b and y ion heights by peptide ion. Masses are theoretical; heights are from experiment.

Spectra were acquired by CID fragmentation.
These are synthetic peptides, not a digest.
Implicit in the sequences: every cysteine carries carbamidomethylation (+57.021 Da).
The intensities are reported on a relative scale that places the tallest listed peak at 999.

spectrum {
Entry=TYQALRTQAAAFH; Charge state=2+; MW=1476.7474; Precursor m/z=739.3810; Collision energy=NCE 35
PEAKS
"265.118","10"[b2+] "303.145","170"[y2+] "374.182","100"[y3+] "393.177","20"[b3+] "445.219","70"[y4+] "464.214","20"[b4+] "516.257","70"[y5+] "517.275","60"[b9++] "543.296","60"[y10++] "552.793","80"[b10++]
"577.298","20"[b5+] "588.312","70"[b11++] "607.325","160"[y11++] "644.315","20"[y6+] "661.846","30"[b12++] "688.857","40"[y12++] "733.399","20"[b6+] "745.363","20"[y7+] "834.447","50"[b7+] "901.464","90"[y8+]
"962.505","130"[b8+] "1014.548","60"[y9+] "1033.542","160"[b9+] "1085.585","60"[y10+] "1104.580","270"[b10+] "1175.617","599"[b11+] "1213.644","20"[y11+] "1322.685","999"[b12+]
}

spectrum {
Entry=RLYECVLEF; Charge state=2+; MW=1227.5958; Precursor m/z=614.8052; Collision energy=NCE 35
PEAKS
"295.129","80"[y2+] "408.213","50"[y3+] "411.202","50"[b6++] "433.256","40"[b3+] "467.744","250"[b7++] "507.281","50"[y4+] "532.266","999"[b8++] "562.298","40"[b4+] "667.312","20"[y5+] "722.329","20"[b5+]
"821.397","280"[b6+] "934.482","310"[b7+] "1063.524","220"[b8+]
}

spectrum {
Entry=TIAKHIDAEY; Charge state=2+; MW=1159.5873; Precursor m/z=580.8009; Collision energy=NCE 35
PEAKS
"182.081","90"[y1+] "215.139","150"[b2+] "286.176","30"[b3+] "311.124","70"[y2+] "382.161","50"[y3+] "390.224","50"[b7++] "414.271","20"[b4+] "425.743","70"[b8++] "473.735","240"[y8++] "490.264","999"[b9++]
"497.188","40"[y4+] "530.277","50"[y9++] "551.330","20"[b5+] "610.272","20"[y5+] "664.414","220"[b6+] "747.331","130"[y6+] "779.441","160"[b7+] "850.478","370"[b8+] "875.426","60"[y7+] "946.463","420"[y8+]
"979.521","160"[b9+]
}